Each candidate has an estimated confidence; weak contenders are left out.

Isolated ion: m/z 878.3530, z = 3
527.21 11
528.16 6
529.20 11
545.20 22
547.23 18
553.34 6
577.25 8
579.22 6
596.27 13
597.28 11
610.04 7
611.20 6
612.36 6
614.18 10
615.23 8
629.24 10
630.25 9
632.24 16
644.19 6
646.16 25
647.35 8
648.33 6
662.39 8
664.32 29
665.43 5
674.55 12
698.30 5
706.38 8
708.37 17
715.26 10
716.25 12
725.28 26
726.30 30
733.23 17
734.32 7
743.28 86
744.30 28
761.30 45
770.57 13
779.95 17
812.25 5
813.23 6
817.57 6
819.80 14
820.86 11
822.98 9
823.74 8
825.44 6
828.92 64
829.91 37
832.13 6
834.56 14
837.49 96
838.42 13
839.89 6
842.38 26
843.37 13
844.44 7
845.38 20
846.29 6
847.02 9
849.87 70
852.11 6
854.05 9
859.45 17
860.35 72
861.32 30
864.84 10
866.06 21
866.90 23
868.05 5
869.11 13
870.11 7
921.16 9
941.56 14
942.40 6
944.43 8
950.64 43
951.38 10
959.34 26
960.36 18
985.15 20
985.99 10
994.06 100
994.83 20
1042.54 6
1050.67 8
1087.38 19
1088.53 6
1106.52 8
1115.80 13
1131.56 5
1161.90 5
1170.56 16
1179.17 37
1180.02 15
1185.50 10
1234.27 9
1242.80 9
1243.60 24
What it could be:
- ENESGESPEPTQ[Deamidated]EGNEDRNEQQE (confidence 35%)
- ENESGESPEPTQEGN[Deamidated]EDRNEQQE (confidence 20%)
- ENESGESPEPTQEGNEDRNEQQE at M+1 (confidence 15%)
- ENESGESPEPTQEGNEDRN[Deamidated]EQQE (confidence 10%)
Marked peaks, assuming the first: 579.22 = b11++; 629.24 = y5-H2O or b6-NH3; 646.16 = b6; 674.55 = y11++; 708.37 = b13++; 733.23 = b7; 734.32 = b7 iso1; 812.25 = b8-H2O; 813.23 = b8-NH3; 837.49 = y14++; 950.64 = y16++; 959.34 = b9; 960.36 = b9 iso1; 994.06 = b18++; 1087.38 = y19++; 1179.17 = b21++; 1243.60 = b22++ or y22-H2O++

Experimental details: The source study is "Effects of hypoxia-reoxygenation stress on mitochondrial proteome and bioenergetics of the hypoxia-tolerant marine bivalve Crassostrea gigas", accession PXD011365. Biological source: Magallana gigas. Conditions of this sample: material: gill mitochondria; extract: phosphoprotein-enriched mitochondrial proteins. Protein digestion was performed with trypsin. Expect fragment mass errors of up to 0.5 m/z.